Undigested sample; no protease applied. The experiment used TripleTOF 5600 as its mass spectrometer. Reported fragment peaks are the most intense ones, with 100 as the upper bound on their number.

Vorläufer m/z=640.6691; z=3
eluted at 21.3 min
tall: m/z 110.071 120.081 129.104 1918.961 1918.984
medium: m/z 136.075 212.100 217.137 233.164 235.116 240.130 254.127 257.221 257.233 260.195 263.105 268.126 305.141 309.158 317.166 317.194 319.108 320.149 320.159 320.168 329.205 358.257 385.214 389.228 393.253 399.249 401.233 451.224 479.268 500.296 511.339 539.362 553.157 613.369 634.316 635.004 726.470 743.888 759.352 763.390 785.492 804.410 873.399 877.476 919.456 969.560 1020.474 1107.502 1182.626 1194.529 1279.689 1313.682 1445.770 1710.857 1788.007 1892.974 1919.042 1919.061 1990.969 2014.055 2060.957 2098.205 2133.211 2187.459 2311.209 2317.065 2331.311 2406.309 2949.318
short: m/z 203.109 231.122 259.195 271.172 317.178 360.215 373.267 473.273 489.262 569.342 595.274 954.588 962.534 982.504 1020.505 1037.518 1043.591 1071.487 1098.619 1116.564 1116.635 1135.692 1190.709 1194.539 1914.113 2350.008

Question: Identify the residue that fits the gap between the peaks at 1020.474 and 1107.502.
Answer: Difference 87.028, in line with serine (S) (residue mass 87.032).

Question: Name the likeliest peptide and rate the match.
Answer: NRKTLISSTDFLSHPFG
Reliability: very strong

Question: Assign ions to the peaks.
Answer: {"320.159": "y3", "804.410": "y7", "919.456": "y8", "1020.474": "y9", "1107.502": "y10", "1194.539": "y11", "136.075": "b2++", "399.249": "b3", "500.296": "b4", "613.369": "b5", "726.470": "b6", "1116.635": "b10", "320.168": "y6-H2O++", "451.224": "y8-H2O++", "1788.007": "y16-H2O", "254.127": "b2-NH3", "1098.619": "b10-H2O", "1445.770": "b13-H2O", "635.004": "precursor-NH3+++", "401.233": "int. LISS", "110.071": "imm H", "120.081": "imm F"}

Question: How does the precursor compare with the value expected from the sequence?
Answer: The mass error is -2.4 ppm, as the calculated m/z is 640.6706.

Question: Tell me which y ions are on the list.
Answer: y3, y7, y8, y9, y10 and y11.